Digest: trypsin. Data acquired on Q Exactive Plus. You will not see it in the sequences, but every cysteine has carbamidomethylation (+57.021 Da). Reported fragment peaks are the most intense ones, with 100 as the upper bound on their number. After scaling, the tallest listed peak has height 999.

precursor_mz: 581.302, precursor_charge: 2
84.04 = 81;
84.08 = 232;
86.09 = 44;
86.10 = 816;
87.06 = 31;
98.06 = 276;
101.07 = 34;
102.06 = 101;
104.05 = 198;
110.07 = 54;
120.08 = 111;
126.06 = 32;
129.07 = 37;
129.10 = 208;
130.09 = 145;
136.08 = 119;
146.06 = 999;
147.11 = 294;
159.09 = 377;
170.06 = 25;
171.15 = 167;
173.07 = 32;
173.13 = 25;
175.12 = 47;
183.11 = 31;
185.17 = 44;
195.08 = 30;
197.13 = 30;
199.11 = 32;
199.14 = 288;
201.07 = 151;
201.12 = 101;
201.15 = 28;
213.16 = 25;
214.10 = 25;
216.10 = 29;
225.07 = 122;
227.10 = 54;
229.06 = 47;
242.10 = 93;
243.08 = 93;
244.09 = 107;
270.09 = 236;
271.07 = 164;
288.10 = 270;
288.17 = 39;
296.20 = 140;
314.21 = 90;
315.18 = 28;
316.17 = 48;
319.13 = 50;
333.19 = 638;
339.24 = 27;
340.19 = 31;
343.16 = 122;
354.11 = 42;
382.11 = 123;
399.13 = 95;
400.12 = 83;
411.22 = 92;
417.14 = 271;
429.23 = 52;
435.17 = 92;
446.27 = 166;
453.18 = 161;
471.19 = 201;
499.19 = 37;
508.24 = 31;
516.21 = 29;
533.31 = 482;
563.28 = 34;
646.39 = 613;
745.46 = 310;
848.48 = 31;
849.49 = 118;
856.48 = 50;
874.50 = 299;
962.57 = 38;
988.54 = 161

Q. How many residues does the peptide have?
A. Residues: 9.

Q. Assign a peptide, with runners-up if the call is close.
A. (+26.02)-M(+15.99)NEVISLWK (85%)

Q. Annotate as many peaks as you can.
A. 147.11: y1, 333.19: y2, 446.27: y3, 533.31: y4, 646.39: y5, 745.46: y6, 874.50: y7, 988.54: y8, 288.10: b2, 417.14: b3, 516.21: b4, 129.10: y1-H2O, 130.09: y1-NH3, 316.17: y2-NH3, 270.09: b2-H2O, 271.07: b2-NH3, 399.13: b3-H2O, 400.12: b3-NH3, 499.19: b4-NH3, 146.06: a1, 173.13: internal IS-CO, 183.11: internal IS-H2O, 185.17: internal VI-CO, 201.12: internal IS, 213.16: internal VI, 216.10: internal NE-CO, 244.09: internal NE, 296.20: internal ISL-H2O, 314.21: internal ISL, 343.16: internal NEV, 429.23: internal EVIS, 84.04: imm. E-H2O, 84.08: imm. K-NH3, 86.10: imm. L/I, 87.06: imm. N, 102.06: imm. E, 104.05: imm. M, 159.09: imm. W